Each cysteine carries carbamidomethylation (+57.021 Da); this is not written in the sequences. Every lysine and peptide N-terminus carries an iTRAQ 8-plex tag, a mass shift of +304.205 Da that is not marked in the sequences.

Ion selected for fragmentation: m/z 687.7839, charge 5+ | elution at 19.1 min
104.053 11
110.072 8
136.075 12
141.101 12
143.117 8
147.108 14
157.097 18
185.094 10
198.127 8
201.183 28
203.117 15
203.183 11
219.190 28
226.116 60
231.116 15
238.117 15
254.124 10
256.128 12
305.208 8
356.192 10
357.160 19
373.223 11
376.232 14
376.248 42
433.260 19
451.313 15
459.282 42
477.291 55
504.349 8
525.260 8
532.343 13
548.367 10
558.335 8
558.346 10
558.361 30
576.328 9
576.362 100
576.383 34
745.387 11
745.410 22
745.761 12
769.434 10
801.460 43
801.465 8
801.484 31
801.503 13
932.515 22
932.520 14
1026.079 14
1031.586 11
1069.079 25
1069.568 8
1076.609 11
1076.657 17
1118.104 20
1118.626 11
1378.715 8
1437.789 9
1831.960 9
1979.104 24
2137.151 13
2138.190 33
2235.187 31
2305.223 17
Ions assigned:
M immonium 104.05
Y immonium 136.08
int(PS-CO) 157.10
int(PS) 185.09
int(PQ) 226.12
int(MV) 231.12
int(APS-H2O) 238.12
int(APS) 256.13
y3-NH3 356.19
int(PQM) 357.16
y3 373.22
b1 376.25
b2-H2O 459.28
b2 477.29
a3 548.37
b3-H2O 558.36
b3 576.36
y18+++ 745.41
b5 801.48
b6 932.52
b7 1031.59
y17++ 1069.08
y7 1076.66
y10 1437.79
y15 1979.10
y17 2137.15
y19 2305.22
Suggested sequence: ATVPQMVVAPSATGINRPTYPSSKPTR
Confidence in the match: confident
Modifications: only the fixed ones | Molecular formula: C137[13C]14H252N42[15N]2O44S | Theoretical neutral mass: 3433.8965 Da | Matched intensity: 54% | Bond coverage: 13 of 26 | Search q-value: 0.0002 | Protein match: Protein SGT1 homolog (Ahy_A05g021902, A0A445CYX8) | Location: 237-263 | Taxon: Arachis hypogaea | Observed mass: 3433.883 Da

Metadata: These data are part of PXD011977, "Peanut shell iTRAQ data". Source species: Arachis hypogaea. The sample: run type: fraction series; material: shell; extract: high-pH reversed-phase peptide fraction; itraq channels: mixed treatment conditions. Protein digestion was performed with trypsin. Instrument for these spectra: TripleTOF 5600.